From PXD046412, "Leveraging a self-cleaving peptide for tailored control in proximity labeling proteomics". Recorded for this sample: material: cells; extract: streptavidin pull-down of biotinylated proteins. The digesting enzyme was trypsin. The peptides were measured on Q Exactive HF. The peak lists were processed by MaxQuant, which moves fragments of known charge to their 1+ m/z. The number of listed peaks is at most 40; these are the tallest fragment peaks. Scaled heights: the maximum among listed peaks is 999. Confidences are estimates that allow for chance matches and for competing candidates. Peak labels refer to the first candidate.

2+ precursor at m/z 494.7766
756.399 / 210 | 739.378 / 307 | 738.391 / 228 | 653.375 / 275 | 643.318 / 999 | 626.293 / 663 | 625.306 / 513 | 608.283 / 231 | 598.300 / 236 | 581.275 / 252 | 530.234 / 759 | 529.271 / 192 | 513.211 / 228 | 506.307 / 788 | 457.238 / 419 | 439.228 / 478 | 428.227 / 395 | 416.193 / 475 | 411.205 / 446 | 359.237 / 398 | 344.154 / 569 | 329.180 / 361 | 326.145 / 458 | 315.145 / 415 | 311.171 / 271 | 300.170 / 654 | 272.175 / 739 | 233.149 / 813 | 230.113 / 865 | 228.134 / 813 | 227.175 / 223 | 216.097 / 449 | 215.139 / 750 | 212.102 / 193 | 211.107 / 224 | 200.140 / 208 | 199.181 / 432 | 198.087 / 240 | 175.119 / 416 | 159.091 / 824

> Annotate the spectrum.
* 233.149 = y2
* 228.134 = b2
* 329.180 = b3
* 457.238 = b4
* 643.318 = b5
* 756.399 = b6
* 215.139 = y2-18
* 211.107 = b2-17
* 311.171 = b3-18
* 439.228 = b4-18
* 625.306 = b5-18
* 626.293 = b5-17
* 738.391 = b6-18
* 739.378 = b6-17
* 200.140 = a2
* 198.087 = int. NT-18
* 199.181 = int. LL-28
* 212.102 = int. TQ-18
* 216.097 = int. NT
* 227.175 = int. LL
* 230.113 = int. TQ
* 272.175 = int. WL-28
* 300.170 = int. WL
* 315.145 = int. QW
* 326.145 = int. NTQ-18
* 344.154 = int. NTQ
* 416.193 = int. TQW
* 428.227 = int. QWL
* 529.271 = int. TQWL
* 530.234 = int. NTQW
* 159.091 = immonium W

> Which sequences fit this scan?
1. INTQWLLT	very strong, 98%

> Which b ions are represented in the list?
b2, b3, b4, b5 and b6.

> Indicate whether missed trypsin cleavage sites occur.
No site was missed.

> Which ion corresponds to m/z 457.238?
It is b4 at m/z 457.238: the first 4 residues (INTQ), charge 1+.